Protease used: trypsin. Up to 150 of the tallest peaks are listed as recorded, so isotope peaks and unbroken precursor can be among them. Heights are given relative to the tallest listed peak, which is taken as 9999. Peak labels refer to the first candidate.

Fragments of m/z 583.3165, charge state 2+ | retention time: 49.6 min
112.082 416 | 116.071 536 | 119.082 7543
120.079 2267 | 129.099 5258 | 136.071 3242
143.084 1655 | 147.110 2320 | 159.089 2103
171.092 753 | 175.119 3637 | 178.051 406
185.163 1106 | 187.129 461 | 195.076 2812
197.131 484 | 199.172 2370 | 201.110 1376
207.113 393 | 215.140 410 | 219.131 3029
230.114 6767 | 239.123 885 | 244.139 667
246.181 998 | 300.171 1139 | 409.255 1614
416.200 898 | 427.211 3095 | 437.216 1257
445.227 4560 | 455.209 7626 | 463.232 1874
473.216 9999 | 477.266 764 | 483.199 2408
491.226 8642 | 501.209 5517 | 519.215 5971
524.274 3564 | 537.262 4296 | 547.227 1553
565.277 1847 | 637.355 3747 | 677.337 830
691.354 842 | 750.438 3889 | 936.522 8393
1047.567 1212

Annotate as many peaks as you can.
230.114 b2; 246.181 y2; 416.200 b3; 524.274 y4; 637.355 y5; 750.438 y6; 936.522 y7; 1047.567 y8-NH3

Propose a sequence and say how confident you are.
1. TQWLIDYVK - very high

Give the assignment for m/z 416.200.
m/z 416.200 = b3; the first 3 residues (TQW), charge 1+.

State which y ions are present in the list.
y2, y4, y5, y6 and y7.